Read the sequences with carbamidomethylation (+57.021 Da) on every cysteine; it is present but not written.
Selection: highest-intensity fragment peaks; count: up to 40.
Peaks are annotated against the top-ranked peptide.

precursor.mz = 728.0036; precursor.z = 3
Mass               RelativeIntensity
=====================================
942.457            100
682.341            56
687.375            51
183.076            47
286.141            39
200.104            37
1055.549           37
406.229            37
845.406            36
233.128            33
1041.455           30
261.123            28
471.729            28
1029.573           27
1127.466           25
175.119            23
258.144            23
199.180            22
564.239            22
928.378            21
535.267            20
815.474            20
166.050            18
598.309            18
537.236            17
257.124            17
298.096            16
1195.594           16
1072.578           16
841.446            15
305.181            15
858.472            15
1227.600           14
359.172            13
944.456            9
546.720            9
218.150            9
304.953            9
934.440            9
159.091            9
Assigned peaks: 218.150 (y(2)), 305.181 (y(3)), 406.229 (y(4)), 535.267 (y(5)), 682.341 (y(6)), 845.406 (y(7)), 942.457 (y(8)), 471.729 (y(8)++), 1055.549 (y(9)), 1227.600 (y(11)), 200.104 (b(2)), 257.124 (b(3)), 1127.466 (b(10)), 564.239 (b(10)++), 183.076 (b(2)-NH3), 233.128 (int PY-CO), 261.123 (int PY), 286.141 (int GDI), 298.096 (int CH), 537.236 (int PYFE), 159.091 (imm W)
Matches:
#1 AQGWCHSKGDIPYFETSAK: 99%
Calculated mass: 2180.9949 Da | Precursor mass error: -2.7 ppm | Protein match: Ras-related protein Rab-7a (DPMN_118695, A0A9D4GKL0) | Neutral mass: 2180.989 Da | Residues the ladder does not order: A1-Q2, W4-K8, G9-D10, A18-K19

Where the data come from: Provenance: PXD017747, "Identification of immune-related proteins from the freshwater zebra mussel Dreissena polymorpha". Sample organism: Dreissena polymorpha. Protease for the digest: trypsin. What were the spectra measured on? Q Exactive HF.